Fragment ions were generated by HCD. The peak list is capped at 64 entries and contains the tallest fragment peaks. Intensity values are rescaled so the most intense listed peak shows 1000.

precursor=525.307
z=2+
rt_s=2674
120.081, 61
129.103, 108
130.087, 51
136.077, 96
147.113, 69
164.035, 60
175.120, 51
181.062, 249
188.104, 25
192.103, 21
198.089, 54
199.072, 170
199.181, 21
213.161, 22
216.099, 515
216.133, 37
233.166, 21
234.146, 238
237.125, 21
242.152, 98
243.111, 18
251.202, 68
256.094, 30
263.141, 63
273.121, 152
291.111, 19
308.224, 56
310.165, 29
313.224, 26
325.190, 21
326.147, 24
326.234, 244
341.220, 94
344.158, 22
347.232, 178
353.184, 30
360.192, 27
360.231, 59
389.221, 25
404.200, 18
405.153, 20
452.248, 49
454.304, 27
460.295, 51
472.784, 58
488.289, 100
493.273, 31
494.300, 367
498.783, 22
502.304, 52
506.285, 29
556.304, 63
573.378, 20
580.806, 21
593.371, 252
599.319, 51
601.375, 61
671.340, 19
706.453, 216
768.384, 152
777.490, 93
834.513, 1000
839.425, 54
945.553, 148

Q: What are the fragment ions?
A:
120.081 → imm F
129.103 → y1-H2O
130.087 → y1-NH3
147.113 → y1
188.104 → a2
198.089 → b2-H2O
199.072 → b2-NH3
213.161 → int LV
216.099 → b2
216.133 → y2-H2O
234.146 → y2
242.152 → int GAL
256.094 → b3-NH3
273.121 → b3
326.147 → b4-H2O
341.220 → int GALV
344.158 → b4
347.232 → y3
360.231 → int LVF
472.784 → y9-H2O^2
494.300 → y4
593.371 → y5
706.453 → y6
777.490 → y7
834.513 → y8
945.553 → y9-NH3

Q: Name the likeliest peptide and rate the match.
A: SQGALVFLSK
Match confidence: confident, 99%

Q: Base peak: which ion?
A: That peak, m/z 834.513, is y8: the last 8 residues (GALVFLSK), charge 1+.